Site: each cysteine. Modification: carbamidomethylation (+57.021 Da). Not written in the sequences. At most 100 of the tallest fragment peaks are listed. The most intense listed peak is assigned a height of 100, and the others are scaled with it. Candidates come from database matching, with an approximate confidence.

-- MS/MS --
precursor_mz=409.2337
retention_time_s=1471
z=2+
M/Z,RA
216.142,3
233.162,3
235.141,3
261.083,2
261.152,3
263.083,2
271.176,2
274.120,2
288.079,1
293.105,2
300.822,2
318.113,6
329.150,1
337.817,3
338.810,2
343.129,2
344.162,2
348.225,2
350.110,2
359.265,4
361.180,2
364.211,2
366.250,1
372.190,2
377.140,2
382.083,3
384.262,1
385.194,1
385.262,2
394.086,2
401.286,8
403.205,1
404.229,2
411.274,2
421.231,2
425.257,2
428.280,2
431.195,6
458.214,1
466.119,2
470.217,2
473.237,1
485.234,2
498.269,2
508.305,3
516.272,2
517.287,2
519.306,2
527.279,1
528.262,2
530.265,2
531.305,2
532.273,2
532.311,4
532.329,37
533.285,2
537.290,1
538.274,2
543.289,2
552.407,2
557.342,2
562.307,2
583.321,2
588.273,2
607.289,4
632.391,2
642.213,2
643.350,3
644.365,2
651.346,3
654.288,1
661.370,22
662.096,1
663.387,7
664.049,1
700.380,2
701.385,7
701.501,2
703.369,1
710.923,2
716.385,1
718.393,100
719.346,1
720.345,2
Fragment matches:
y3 +IIR: 401.286
y4 +M: 532.329
y5 +E: 661.370
y6 +G: 718.393
b5: 530.265
b6 +I: 643.350
y2-NH3: 271.176
y3-NH3: 384.262
y6-H2O: 700.380
int(GEM): 318.113
int(GEMI): 431.195
Possible sequences:
1. VGEMIIR (0.99)
Modified residues: none
Formula: C35H64N10O10S
Calculated monoisotopic mass: 816.4528 Da
Precursor mass error: +0.1 ppm
Intensity explained: 55%
Backbone bonds with an ion: 6 of 6
Neutral mass: 816.453 Da

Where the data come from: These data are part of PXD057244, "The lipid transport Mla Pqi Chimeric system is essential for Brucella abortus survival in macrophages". Sample species: Brucella abortus. Conditions of this sample: material: cell lysate; extract: Strep-tag affinity pull-down of MpcA (MagStrep XT beads). The enzyme used for digestion was trypsin. Instrument: timsTOF Pro.